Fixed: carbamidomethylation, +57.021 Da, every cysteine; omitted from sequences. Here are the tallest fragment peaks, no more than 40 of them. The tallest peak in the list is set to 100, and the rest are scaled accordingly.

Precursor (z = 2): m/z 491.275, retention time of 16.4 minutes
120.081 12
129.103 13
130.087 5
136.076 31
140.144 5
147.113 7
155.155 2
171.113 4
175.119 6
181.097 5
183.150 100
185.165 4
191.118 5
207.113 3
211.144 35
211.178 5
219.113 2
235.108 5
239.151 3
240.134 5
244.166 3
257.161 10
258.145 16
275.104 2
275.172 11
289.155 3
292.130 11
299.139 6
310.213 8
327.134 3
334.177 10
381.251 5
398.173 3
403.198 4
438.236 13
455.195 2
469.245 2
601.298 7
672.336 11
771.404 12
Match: [+26.0157]-ALVAYYQK
Est. probability: 0.85
Share of listed intensity explained: 83%; Cleavages seen: 6 of 7; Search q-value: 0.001; Organism: Homo sapiens; Stretches of unproven order: A1-L2
Identified fragments: 129.103 -> y1-H2O | 130.087 -> y1-NH3 | 136.076 -> imm Y | 147.113 -> y1 | 171.113 -> internal VA | 183.150 -> a2 | 207.113 -> internal AY-CO | 211.144 -> b2 | 235.108 -> internal AY | 257.161 -> y2-H2O | 258.145 -> y2-NH3 | 275.172 -> y2 | 292.130 -> internal YQ | 299.139 -> internal YY-CO | 310.213 -> b3 | 327.134 -> internal YY | 334.177 -> internal VAY | 381.251 -> b4 | 398.173 -> internal AYY | 438.236 -> y3 | 455.195 -> internal YYQ | 601.298 -> y4 | 672.336 -> y5 | 771.404 -> y6

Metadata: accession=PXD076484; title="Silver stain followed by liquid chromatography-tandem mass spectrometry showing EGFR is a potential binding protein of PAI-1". The sample under study is from Homo sapiens. Recorded for this sample: strain: Panc-1; material: pancreatic ductal adenocarcinoma cells; treatment: pull-down with bait Flag-PAI-1; extract: anti-Flag immunoprecipitate. The digestion used trypsin. Tandem mass spectra were obtained on Q Exactive Plus by means of HCD fragmentation.